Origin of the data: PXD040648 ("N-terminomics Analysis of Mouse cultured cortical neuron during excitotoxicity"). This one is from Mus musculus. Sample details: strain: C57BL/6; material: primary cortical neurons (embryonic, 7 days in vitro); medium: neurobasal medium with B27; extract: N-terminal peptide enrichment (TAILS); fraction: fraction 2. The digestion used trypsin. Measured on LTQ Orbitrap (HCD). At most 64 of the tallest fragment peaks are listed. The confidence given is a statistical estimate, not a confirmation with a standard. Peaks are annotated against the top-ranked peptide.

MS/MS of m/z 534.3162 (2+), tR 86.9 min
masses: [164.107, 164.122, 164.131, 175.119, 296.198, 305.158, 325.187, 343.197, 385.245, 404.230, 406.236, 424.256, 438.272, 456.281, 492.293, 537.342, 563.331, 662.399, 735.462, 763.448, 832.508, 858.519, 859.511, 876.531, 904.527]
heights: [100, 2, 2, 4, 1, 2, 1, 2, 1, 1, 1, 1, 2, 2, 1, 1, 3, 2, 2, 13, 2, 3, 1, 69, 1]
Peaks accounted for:
175.12: y1
492.29: y4
563.33: y5
662.40: y6
763.45: y7
876.53: y8
406.24: b3
305.16: y2-NH3
404.23: y3-NH3
858.52: y8-H2O
859.51: y8-NH3
164.11: a1
343.20: int TVAA
385.25: int LTVA
Best match: [Dimethyl]-YLTVAAVFR
Confidence in the match: 90%
Calculated mass: 1066.6175 Da
Matched intensity: 92%
Cleavages seen: 6 of 8
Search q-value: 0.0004
Neutral mass: 1066.618 Da
Order not shown by the fragments: A6-F8